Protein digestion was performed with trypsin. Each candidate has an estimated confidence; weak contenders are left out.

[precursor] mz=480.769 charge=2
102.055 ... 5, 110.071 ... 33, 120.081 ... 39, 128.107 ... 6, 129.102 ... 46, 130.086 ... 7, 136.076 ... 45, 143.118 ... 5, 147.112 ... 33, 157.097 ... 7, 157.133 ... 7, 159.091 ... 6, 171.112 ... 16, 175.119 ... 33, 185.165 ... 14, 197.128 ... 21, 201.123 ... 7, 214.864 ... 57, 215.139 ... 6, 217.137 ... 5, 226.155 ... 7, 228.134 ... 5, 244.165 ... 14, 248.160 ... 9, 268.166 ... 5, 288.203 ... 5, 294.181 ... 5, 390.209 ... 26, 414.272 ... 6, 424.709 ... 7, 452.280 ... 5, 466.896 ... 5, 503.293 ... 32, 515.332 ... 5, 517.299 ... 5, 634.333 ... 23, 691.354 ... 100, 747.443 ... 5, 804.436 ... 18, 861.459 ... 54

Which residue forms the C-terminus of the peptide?
Arginine, i.e. R.

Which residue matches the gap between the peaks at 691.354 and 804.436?
Spacing 113.082 -> leucine or isoleucine (L/I), residue mass 113.084.

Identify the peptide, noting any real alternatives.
{"VGLGMISGAR": "99%"}

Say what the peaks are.
129.102 (a2), 143.118 (int. GL-28), 157.097 (b2), 171.112 (int. GL), 175.119 (y1), 201.123 (int. IS), 228.134 (int. GLG), 390.209 (y4), 503.293 (y5), 634.333 (y6), 691.354 (y7), 804.436 (y8), 861.459 (y9)

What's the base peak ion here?
The ion at m/z 691.354 is y7, corresponding to the last 7 residues (GMISGAR), charge 1+.

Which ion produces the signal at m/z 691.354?
The ion y7 accounts for m/z 691.354: the last 7 residues (GMISGAR), charge 1+.

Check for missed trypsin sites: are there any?
Count: 0.